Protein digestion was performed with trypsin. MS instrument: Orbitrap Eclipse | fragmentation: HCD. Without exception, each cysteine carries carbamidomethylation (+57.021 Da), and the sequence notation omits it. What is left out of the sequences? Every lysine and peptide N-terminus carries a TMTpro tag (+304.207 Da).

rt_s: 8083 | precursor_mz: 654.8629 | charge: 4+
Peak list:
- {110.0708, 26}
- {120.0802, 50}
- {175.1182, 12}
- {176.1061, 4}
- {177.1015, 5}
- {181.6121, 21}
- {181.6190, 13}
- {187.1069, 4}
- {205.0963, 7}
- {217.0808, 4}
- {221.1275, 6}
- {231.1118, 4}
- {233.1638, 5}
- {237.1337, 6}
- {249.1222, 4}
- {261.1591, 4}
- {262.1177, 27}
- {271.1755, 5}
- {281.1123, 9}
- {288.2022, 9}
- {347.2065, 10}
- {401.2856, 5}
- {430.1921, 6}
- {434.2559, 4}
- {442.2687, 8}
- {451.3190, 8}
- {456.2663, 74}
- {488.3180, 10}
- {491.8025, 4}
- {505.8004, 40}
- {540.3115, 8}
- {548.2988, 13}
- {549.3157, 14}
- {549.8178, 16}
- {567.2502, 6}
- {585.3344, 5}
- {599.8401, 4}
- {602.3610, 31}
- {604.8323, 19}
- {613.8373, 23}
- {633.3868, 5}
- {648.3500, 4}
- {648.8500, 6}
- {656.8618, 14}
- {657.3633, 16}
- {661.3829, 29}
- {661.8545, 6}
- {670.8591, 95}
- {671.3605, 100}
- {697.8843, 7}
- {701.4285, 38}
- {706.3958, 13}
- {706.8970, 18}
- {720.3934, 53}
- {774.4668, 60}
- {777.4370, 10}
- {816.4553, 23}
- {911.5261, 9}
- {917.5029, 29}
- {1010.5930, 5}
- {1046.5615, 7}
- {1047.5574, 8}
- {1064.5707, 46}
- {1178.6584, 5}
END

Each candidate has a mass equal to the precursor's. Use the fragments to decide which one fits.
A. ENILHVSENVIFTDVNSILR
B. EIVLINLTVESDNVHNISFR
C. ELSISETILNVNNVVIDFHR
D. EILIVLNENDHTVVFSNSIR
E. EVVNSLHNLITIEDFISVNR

Option A. b and y ions matched to peaks: 21 for A, 2 for B, 4 for C, 4 for D and 2 for E.

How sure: 99%
Ions assigned:
110.07,imm H
120.08,imm F
175.12,y1
187.11,internal VS
217.08,internal SE
221.13,internal FT-CO
231.11,internal FT-H2O
233.16,internal IF-CO
237.13,internal HV
249.12,internal FT
261.16,internal IF
271.18,y2-NH3
288.20,y2
401.29,y3
430.19,internal VSEN
434.26,b1
456.27,b5^2
488.32,y4
505.80,b6^2
540.31,b7-H2O^2
548.30,b2
549.32,b7^2
549.82,b7^2 M+1
585.33,y5-NH3
602.36,y5
604.83,b8-H2O^2
613.84,b8^2
633.39,a3
661.38,b3
661.85,b9-H2O^2
670.86,b9^2
671.36,b9^2 M+1
701.43,y6
720.39,b10^2
774.47,b4
816.46,y7
911.53,b5
917.50,y8
1010.59,b6
1046.56,y9-H2O
1047.56,y9-H2O M+1
1064.57,y9